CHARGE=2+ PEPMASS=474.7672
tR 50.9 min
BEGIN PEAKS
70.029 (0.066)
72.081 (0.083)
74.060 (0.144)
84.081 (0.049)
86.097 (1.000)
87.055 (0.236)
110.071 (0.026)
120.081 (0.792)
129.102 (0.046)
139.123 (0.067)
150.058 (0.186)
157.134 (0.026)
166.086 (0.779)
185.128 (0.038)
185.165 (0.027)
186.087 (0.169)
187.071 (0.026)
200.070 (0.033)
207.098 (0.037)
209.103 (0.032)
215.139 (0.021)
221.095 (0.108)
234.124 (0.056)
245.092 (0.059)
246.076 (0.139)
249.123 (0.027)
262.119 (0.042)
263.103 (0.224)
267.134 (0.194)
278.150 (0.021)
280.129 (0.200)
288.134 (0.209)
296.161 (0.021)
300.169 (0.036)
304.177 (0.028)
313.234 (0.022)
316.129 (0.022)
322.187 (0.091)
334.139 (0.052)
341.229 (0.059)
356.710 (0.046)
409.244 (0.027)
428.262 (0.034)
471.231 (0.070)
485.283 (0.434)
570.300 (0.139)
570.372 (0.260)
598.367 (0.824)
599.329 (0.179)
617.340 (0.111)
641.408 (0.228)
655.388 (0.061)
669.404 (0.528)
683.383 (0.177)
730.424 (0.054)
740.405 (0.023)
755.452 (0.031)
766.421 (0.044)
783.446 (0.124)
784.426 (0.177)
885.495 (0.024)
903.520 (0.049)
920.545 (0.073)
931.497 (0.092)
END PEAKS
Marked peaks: 166.086 is y1 | 280.129 is y2 | 341.229 is b3 | 428.262 is b4 | 485.283 is b5 | 598.367 is b6 | 669.404 is b7 | 783.446 is b8 | 262.119 is y2-H2O | 263.103 is y2-NH3 | 334.139 is y3-NH3 | 766.421 is b8-NH3 | 313.234 is a3 | 570.372 is a6 | 641.408 is a7 | 755.452 is a8 | 157.134 is internal AI-CO | 185.128 is internal AI | 186.087 is internal AN | 86.097 is immonium L/I | 87.055 is immonium N | 120.081 is immonium F
Possible peptides: {"RAISGLANF": "confident"}
Mods: none | Molecular formula: C42H69N13O12 | Monoisotopic mass: 947.5189 Da | Backbone bonds with an ion: 6 of 8 | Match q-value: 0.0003

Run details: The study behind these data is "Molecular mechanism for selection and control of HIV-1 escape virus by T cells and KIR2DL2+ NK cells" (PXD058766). Species in the dataset: Homo sapiens and Human immunodeficiency virus 1. Recorded for this sample: strain: CD4.221-C*12:02; material: B lymphoblastoid cells; treatment: HIV-1 NL4-3 PolV472A infection; genotype: virus Pol V472A mutant; time: 3 days post infection; extract: HLA class I peptides (W6/32 immunoprecipitation); fraction: even fraction pool. There was no protease digestion in this experiment. Analysis was carried out on Q Exactive HF.